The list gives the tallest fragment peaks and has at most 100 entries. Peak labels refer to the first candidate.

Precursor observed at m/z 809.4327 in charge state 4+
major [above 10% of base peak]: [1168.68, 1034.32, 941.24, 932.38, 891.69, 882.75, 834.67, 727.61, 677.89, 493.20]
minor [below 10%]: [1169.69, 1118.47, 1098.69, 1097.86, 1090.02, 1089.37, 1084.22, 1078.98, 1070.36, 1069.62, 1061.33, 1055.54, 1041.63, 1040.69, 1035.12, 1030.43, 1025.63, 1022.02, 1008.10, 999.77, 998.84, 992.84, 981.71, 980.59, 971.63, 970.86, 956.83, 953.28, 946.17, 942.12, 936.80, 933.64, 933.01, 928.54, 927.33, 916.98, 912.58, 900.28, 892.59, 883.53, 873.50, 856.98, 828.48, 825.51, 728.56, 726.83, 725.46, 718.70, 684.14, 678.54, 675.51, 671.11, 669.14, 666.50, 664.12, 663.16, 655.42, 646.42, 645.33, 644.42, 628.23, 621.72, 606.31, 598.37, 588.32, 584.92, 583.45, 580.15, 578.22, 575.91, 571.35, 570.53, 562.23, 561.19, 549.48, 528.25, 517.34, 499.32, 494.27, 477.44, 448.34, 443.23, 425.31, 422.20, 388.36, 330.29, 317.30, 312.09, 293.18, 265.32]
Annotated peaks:
y15²⁺ 834.67
y16²⁺ 891.69
y17²⁺ 941.24
y18²⁺ 1034.32
b4 499.32
b5 598.37
b9 1040.69
b11 1168.68
b12²⁺ 677.89
b13²⁺ 727.61
y20²⁺ or b10 1097.86
b9 M+1 1041.63
b11 M+1 1169.69
Hits:
#1 KIEQVLTDLGAWVNSDQTLGITEYKGEVK	very high, 99%
Matched intensity: 43%
Backbone bonds with an ion: 7 of 28
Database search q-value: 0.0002
Protein: DNA gyrase subunit B (gyrB, Q6MRR8)
Residues: 626-654
Species: Bdellovibrio bacteriovorus
Precursor neutral mass: 3233.702 Da

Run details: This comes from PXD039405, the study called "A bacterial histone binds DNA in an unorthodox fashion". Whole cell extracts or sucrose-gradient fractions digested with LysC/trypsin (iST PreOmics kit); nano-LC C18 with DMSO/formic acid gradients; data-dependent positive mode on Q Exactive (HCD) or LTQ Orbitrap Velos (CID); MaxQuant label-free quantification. The sample: organism: Bdellovibrio bacteriovorus; material: cells; extract: sucrose gradient top fraction (soluble cytosolic proteins); method: LTQ Orbitrap Velos, CID, 120 min stepped gradient. Protease used: trypsin. Fragmentation technique: CID. Low-resolution MS/MS; allow 0.5 m/z on fragment masses.